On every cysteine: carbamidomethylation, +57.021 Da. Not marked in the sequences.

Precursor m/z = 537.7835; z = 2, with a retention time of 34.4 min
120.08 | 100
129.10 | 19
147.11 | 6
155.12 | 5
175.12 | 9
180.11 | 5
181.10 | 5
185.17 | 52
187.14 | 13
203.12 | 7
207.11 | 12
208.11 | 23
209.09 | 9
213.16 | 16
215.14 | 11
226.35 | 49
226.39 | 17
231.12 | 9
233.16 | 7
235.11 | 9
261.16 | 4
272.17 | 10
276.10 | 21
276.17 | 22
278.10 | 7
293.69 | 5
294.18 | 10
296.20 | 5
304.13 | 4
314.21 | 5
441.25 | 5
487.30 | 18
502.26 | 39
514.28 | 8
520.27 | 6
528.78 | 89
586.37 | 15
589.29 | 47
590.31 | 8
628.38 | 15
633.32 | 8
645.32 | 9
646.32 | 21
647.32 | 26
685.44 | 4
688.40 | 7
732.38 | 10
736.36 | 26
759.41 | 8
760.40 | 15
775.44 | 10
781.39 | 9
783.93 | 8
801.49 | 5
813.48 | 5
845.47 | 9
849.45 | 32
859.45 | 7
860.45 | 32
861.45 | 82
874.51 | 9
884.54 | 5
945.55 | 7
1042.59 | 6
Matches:
1. QPLFSPETR, 99%
Modifications: none | Calculated mass: 1073.5506 Da | Error: +1.8 ppm | Matched intensity: 37% | Cleavages seen: 6 of 8 | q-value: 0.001 | Protein: Protein FAM110A (FAM110A, Q9BQ89) | Residues: 74-82 | Taxon: Homo sapiens | Order taken from the database: Q1-P2, P6-E7
Fragment annotation:
imm. F: 120.08
y1+: 175.12
b2-H2O+: 208.11
b2-NH3+: 209.09
y2+: 276.17
y4+: 502.26
precursor-H2O++: 528.78
y5+: 589.29
y6+: 736.36
b7-H2O+: 781.39
y7+: 849.45
Apparently also in the isolation window: GGFSSFSQATHSAAGAVVSKPR (4+), giving y2+ 272.17, y4+ 487.30, y5+ 586.37, y6+ 685.44, y9+ 884.54, y11+ 1042.59

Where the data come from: Organism of origin: Homo sapiens. Pan-14-3-3 antibody immunoprecipitation from 1 mg lysate on protein A/G magnetic beads, on-bead trypsin digestion, C18 desalting; nanoLC C18 50 cm, 68 min gradient, Orbitrap Exploris 480, DDA HCD positive mode. Protease: trypsin. MS2 spectra: HCD, acquired on Orbitrap Exploris 480.